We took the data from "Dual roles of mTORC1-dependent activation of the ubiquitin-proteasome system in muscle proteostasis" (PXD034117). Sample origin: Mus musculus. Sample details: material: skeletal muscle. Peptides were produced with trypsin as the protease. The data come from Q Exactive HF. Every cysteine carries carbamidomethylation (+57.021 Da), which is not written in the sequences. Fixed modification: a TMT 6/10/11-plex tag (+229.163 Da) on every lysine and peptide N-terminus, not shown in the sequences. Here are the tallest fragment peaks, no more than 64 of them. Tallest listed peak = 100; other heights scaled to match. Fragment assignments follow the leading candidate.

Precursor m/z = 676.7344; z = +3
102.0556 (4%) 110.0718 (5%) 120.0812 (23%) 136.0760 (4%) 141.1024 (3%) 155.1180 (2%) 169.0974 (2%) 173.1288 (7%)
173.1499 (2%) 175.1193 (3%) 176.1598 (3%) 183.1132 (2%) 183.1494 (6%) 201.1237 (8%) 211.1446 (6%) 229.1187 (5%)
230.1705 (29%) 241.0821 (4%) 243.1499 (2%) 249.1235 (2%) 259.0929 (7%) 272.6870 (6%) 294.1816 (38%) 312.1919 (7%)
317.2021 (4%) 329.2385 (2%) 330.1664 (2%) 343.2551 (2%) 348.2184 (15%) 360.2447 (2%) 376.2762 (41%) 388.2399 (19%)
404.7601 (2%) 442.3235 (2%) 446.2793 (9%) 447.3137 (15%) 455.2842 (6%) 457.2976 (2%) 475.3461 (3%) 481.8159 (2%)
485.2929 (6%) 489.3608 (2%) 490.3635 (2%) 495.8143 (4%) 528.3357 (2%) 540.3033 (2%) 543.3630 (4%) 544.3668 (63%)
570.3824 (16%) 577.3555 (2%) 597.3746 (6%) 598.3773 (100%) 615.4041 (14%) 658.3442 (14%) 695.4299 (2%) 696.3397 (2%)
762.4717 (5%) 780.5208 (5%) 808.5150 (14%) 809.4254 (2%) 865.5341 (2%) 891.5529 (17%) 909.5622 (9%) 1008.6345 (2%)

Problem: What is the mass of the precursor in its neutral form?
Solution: That works out to 2027.181 Da: (m/z − 1.00728) × 3.

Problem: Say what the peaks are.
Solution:
376.2762,y1
447.3137,y2
544.3668,y3
272.6870,y3++
615.4041,y4
762.4717,y5
317.2021,b1
388.2399,b2
485.2929,b3
598.3773,b4
695.4299,b5
808.5150,b6
909.5622,b7
1008.6345,b8
891.5529,b7-H2O
360.2447,a2
457.2976,a3
570.3824,a4
780.5208,a6
141.1024,AP-CO internal
169.0974,AP internal
173.1288,TV-CO internal
183.1132,TV-H2O internal
183.1494,PL-CO internal
201.1237,TV internal
211.1446,PL internal
229.1187,VE internal
241.0821,EE-H2O internal
259.0929,EE internal
294.1816,PLT-H2O internal
312.1919,PLT internal
330.1664,TVE internal
540.3033,PLTVE internal
102.0556,imm(E)
120.0812,imm(F)
230.1705,whole tag

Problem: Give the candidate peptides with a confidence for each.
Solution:
1) SAPLPLTVEEFAPAK	0.99

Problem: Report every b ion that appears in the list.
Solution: b1, b2, b3, b4, b5, b6, b7 and b8.